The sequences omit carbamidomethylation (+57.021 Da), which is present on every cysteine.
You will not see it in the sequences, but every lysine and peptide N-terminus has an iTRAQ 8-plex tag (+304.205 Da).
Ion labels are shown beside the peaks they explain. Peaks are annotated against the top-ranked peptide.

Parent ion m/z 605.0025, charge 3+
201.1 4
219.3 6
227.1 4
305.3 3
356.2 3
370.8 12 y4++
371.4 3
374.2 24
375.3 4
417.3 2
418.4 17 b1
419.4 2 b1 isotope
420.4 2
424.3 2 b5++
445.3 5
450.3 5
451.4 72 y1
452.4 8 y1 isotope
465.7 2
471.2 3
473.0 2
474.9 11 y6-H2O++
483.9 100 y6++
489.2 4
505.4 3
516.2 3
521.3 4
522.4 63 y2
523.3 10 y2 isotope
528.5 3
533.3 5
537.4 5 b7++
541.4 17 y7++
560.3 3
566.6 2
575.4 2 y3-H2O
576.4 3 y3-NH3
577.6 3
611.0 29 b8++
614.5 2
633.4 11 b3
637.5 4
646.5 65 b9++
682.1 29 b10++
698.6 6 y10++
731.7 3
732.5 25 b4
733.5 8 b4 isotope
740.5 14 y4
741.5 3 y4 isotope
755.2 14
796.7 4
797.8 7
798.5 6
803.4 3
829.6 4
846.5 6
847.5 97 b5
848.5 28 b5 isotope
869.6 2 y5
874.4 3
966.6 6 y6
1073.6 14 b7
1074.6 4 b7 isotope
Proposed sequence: LSQVDPEM(+15.99)AAK
Estimated probability: 0.99
PTMs: oxidation on M8
Formula: C64[13C]14H133N19[15N]2O25S
Calculated monoisotopic mass: 1811.9913 Da
Matched intensity: 81%
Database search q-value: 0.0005
Order not shown by the fragments: S2-Q3

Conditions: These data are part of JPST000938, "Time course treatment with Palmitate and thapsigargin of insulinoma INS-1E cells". Sample organism: Rattus rattus. Recorded for this sample: material: INS-1E insulinoma cells; strain: INS-1E. Proteolysis was carried out with trypsin. Which instrument and fragmentation? LTQ Orbitrap Velos and CID. Fragment m/z values are accurate only to about 0.5.